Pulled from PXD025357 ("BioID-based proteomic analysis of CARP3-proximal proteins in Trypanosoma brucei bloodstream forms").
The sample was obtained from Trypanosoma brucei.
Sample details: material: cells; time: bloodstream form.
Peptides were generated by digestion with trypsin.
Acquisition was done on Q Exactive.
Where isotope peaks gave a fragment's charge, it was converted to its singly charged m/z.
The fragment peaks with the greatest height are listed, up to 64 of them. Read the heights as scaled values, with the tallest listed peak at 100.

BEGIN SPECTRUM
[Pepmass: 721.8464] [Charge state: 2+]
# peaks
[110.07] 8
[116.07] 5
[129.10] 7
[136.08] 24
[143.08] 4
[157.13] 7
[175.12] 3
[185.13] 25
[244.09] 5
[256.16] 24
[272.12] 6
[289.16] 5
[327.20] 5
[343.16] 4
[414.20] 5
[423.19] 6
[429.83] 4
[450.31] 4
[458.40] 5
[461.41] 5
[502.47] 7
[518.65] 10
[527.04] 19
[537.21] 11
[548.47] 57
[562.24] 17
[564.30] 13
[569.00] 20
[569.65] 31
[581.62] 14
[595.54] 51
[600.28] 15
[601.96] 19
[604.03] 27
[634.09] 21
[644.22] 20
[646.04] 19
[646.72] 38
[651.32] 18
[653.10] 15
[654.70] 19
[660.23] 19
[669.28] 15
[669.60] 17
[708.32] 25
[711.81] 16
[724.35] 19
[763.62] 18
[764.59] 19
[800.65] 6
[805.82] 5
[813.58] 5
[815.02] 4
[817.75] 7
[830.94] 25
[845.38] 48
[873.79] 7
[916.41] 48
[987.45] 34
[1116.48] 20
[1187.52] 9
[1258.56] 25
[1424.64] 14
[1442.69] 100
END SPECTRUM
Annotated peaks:
175.12,y1
708.32,y6
845.38,y7
423.19,y7++
916.41,y8
987.45,y9
1116.48,y10
1187.52,y11
1258.56,y12
185.13,b2
256.16,b3
327.20,b4
157.13,a2
1442.69,p
272.12,int(AAE)
343.16,int(AAAE)
110.07,imm. H
Proposed sequence: LAAAEAAHTEESSR
Estimated confidence: confident, 99%
Other contenders: none close
Calculated mass: 1441.6797 Da
Precursor mass error: -1.0 ppm
Share of listed intensity explained: 35%
Bonds covered: 8 of 13
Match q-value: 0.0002
Source protein: Uncharacterized protein (Tb06.26G9.590, Q587C1)
Location: 462-475
Taxon: Trypanosoma brucei
Observed mass: 1441.678 Da
Order taken from the database: L1-A2, T9-S13